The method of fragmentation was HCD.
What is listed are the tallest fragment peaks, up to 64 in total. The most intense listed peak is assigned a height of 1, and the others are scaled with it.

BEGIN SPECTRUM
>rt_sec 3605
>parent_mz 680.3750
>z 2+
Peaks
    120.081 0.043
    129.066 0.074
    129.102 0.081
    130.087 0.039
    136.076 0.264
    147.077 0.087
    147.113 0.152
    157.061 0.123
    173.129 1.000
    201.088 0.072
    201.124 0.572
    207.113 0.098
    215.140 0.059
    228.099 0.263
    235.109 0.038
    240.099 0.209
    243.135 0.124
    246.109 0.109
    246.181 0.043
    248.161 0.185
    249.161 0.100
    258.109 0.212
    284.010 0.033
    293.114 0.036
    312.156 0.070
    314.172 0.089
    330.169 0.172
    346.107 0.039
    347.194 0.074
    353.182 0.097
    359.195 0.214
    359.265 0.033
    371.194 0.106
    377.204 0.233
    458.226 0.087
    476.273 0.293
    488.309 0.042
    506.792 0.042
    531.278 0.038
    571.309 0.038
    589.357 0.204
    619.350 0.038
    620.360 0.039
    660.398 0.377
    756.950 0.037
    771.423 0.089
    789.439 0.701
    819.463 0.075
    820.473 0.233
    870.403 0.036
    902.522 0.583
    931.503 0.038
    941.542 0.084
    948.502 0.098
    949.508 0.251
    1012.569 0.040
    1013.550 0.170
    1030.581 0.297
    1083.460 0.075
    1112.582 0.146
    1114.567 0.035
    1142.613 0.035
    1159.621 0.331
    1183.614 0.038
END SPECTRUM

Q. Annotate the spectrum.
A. 147.113 [y1 +K], 248.161 [y2 +T], 377.204 [y3 +Q(deam)], 476.273 [y4 +V], 589.357 [y5 +L], 660.398 [y6 +A], 789.439 [y7 +E], 902.522 [y8 +L], 1030.581 [y9 +Q], 1159.621 [y10 +E], 201.124 [b2 +SL], 330.169 [b3 +E], 458.226 [b4 +Q], 571.309 [b5 +L], 1112.582 [b10], 129.102 [y1-H2O], 130.087 [y1-NH3], 359.195 [y3-H2O], 771.423 [y7-H2O], 1012.569 [y9-H2O], 1013.550 [y9-NH3], 506.792 [y9-H2O++], 312.156 [b3-H2O], 173.129 [a2], 201.088 [int EA], 215.140 [int LE-CO], 240.099 [int EQ-H2O], 243.135 [int LE], 258.109 [int EQ], 314.172 [int LEA], 353.182 [int LEQ-H2O], 371.194 [int LEQ]

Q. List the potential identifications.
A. SLEQLEALVQ(deam)TK
Reliability: confident, 99%

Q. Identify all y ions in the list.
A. y1, y2, y3, y4, y5, y6, y7, y8, y9 and y10.

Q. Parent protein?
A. Homer protein homolog 3 (HOMER3, Q9NSC5), residues 256 to 267.

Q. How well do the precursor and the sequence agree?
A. The mass error is +4.5 ppm, as the calculated m/z is 680.3719.